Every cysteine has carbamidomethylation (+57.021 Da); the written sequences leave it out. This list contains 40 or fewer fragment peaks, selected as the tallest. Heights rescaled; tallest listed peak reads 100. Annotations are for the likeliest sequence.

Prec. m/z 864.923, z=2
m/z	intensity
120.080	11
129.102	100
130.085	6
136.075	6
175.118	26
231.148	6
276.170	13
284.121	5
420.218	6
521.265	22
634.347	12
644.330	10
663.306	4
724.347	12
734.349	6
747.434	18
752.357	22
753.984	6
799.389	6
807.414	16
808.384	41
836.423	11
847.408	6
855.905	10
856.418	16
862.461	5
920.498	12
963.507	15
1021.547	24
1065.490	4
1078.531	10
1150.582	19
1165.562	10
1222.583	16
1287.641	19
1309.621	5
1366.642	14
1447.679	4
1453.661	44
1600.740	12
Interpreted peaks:
175.118: y1+
521.265: y5+
634.347: y6+
747.434: y7+
862.461: y8+
963.507: y9+
1078.531: y10+
1165.562: y11+
1222.583: y12+
1366.642: y14+
1453.661: y15+
1600.740: y16+
276.170: b2+
420.218: b4+
1309.621: b13+
855.905: prec-H2O++
120.080: immonium F
Proposed peptide: KFSGSGSDTDIITSSAR
P(correct): 99%
Mods: none
Molecular formula: C71H117N21O29
Cleavages seen: 14 of 16
Taxon: Phaeodactylum tricornutum
Residues the ladder does not order: S14-A16

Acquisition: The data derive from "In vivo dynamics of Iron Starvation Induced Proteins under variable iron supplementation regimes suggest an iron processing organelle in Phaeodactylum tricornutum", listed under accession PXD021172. Sample: Phaeodactylum tricornutum. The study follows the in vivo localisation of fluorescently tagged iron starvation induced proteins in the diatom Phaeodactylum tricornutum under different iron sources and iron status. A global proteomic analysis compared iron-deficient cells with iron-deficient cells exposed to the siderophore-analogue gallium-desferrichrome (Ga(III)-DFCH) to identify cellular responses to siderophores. Recorded for this sample: material: cells. The protein sample was treated with trypsin for digestion. Mass spectrometer: Q Exactive Plus.